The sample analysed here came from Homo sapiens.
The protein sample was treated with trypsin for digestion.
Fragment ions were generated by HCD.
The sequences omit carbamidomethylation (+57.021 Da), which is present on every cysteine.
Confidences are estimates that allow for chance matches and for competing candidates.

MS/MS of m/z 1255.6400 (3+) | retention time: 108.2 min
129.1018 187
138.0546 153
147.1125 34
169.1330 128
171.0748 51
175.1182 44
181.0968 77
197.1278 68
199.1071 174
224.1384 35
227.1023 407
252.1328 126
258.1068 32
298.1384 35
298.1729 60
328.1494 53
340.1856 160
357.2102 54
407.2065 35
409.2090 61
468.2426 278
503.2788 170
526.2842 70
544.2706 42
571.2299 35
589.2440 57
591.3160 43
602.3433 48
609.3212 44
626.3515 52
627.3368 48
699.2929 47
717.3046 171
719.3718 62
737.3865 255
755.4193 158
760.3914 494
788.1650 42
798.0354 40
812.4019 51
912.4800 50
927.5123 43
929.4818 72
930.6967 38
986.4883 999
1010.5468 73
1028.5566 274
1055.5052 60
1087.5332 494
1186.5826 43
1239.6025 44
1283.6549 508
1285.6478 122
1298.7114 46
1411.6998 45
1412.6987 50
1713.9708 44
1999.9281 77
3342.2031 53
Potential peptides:
#1 SSVKTPETVVPTAPELQPSTSTDQPVTPEPTSQATR at M+1 | 90%
PTMs: none
Chemical formula: C160H263N43O61
Intensity explained: 70%
Bond coverage: 10 of 35
Protein: Mediator of DNA damage checkpoint protein 1 (MDC1, Q14676)
Location: 1440-1475
Species: Homo sapiens
Measured neutral mass: 3763.898 Da (M+1 peak)
Residues the ladder does not order: S1-T5, P6-V9, P11-Q17, P18-D23, P25-V26, P28-E29, P30-T35
Identified fragments:
175.1182: y(1)
760.3914: y(7)
986.4883: y(9)
1087.5332: y(10)
544.2706: y(10)++
1283.6549: y(12)
1411.6998: y(13)
1999.9281: y(19)
503.2788: b(5)
929.4818: b(9)
1028.5566: b(10)
1055.5052: y(20)-H2O++
812.4019: b(8)-H2O
407.2065: b(8)-NH3++
1010.5468: b(10)-H2O
169.1330: int(VP-CO)
181.0968: int(TP-H2O)
197.1278: int(VP)
199.1071: int(TP)
227.1023: int(PE)
298.1384: int(APE)
298.1729: int(VPT)
328.1494: int(TPE)
340.1856: int(PEL)
468.2426: int(PELQ)
526.2842: int(PETVV)
589.2440: int(PSTSTD)
609.3212: int(PTAPEL)
1412.6987: y(13) isotope